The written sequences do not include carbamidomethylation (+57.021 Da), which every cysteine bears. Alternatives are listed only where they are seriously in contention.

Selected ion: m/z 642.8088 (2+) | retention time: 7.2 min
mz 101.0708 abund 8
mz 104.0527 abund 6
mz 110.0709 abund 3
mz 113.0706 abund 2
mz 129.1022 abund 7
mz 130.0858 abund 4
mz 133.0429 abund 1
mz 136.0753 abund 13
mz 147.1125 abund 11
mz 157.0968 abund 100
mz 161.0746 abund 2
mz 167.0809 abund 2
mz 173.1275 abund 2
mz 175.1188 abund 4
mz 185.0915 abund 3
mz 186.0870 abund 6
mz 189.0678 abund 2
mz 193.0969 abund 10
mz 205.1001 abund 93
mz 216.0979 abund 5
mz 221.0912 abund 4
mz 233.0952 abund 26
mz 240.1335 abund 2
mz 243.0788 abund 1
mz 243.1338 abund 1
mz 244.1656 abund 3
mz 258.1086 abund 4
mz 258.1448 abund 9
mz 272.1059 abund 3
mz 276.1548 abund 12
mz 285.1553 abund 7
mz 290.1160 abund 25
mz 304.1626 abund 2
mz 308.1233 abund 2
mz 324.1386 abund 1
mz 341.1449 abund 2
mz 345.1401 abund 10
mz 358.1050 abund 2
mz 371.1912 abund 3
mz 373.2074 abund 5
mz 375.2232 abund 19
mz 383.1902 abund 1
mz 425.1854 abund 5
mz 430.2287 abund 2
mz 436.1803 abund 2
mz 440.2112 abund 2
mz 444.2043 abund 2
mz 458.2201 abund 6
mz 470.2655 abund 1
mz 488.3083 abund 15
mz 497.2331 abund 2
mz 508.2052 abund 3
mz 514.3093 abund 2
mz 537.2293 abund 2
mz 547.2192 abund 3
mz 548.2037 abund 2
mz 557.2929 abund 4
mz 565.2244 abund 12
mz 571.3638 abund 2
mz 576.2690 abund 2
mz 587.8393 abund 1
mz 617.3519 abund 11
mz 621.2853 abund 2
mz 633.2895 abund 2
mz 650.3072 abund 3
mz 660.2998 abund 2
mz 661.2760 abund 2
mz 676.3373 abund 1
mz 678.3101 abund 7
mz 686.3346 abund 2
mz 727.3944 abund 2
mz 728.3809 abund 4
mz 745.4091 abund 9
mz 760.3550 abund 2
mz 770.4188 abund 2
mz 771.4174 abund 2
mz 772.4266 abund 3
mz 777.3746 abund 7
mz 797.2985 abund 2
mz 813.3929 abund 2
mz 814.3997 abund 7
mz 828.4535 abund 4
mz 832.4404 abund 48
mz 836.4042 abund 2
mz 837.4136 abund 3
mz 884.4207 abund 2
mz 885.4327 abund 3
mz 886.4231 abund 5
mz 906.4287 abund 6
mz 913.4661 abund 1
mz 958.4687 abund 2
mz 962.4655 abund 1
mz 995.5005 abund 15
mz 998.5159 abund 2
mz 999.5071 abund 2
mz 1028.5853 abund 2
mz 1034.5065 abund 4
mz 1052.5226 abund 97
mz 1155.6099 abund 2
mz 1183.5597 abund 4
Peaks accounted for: y(1) = 147.1125, y(2) = 276.1548, y(3) = 375.2232, y(4) = 488.3083, y(5) = 617.3519, y(6) = 745.4091, y(6)++ = 373.2074, y(7) = 832.4404, y(8) = 995.5005, y(9) = 1052.5226, y(10) = 1183.5597, b(2) = 233.0952, b(3) = 290.1160, y(1)-H2O = 129.1022, y(1)-NH3 = 130.0858, y(2)-H2O = 258.1448, y(6)-H2O = 727.3944, y(6)-NH3 = 728.3809, y(9)-H2O = 1034.5065, b(3)-H2O = 272.1059, a(2) = 205.1001, int. MG-CO = 161.0746, int. MG = 189.0678, int. GY-CO = 193.0969, int. SQ = 216.0979, int. GY = 221.0912, int. EI = 243.1338, int. QE = 258.1086, int. GYS = 308.1233, int. SQE = 345.1401, int. QEI = 371.1912, int. GYSQ = 436.1803, int. SQEI = 458.2201, int. YSQE = 508.2052, Q immonium = 101.0708, M immonium = 104.0527, Y immonium = 136.0753
Proposed peptides:
1. TMGYSQEIVEK | 99%
Modifications: none
Chemical formula: C55H89N13O20S
Backbone bonds with an ion: 10 of 10
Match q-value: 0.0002
Order taken from the database: none

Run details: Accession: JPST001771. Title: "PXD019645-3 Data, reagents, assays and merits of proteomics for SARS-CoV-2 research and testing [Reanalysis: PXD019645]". Experimental condition: material: cells. The peptides result from digestion with trypsin. Run on Orbitrap Fusion Lumos.